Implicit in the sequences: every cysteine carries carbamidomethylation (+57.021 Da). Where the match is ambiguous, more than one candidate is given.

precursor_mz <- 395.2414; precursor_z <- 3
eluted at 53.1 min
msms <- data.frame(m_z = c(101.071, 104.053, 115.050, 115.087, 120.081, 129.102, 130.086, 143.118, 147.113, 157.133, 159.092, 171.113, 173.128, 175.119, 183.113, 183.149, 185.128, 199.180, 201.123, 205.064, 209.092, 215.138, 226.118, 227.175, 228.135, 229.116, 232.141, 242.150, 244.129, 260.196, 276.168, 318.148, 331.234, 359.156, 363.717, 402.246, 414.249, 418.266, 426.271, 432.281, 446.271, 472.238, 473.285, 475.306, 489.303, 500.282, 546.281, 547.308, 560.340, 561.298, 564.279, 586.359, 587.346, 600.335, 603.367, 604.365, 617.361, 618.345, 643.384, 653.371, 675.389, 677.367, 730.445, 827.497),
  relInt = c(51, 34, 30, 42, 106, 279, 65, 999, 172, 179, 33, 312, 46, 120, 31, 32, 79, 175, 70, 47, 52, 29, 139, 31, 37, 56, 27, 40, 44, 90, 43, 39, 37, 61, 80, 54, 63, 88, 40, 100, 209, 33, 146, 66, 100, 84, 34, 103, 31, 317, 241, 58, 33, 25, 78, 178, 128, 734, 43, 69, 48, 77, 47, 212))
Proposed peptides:
* LDKPLGAASALK: near certain
Mods: none
Calculated monoisotopic mass: 1182.6972 Da
Precursor mass error: +4.3 ppm
Explained intensity: 20%
Cleavages seen: 10 of 11
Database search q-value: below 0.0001
Precursor neutral mass: 1182.702 Da
Order not fixed by the main ion series: L1-D2
Peak labels: {"129.102": "y1-H2O", "827.497": "y9", "147.113": "y1", "617.361": "y7", "489.303": "y5", "260.196": "y2", "418.266": "y4", "201.123": "a2", "130.086": "y1-NH3", "414.249": "y9 2+", "229.116": "b2", "730.445": "y8", "331.234": "y3", "560.340": "y6", "600.335": "y7-NH3"}
Probable co-eluting peptide: M[Oxidation]GLALNR, charge 2, m/z 395.72; its peaks: y1 175.119, b2 205.064, b3 318.148, y3 402.246, y4 473.285, y6 643.384

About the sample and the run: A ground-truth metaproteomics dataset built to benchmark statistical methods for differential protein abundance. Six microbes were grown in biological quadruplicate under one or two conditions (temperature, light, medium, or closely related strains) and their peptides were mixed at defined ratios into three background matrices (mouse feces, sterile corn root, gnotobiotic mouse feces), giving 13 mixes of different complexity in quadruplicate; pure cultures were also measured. Enzymatic digestion was performed using trypsin. Fragmentation: HCD; instrument: Orbitrap Exploris 480.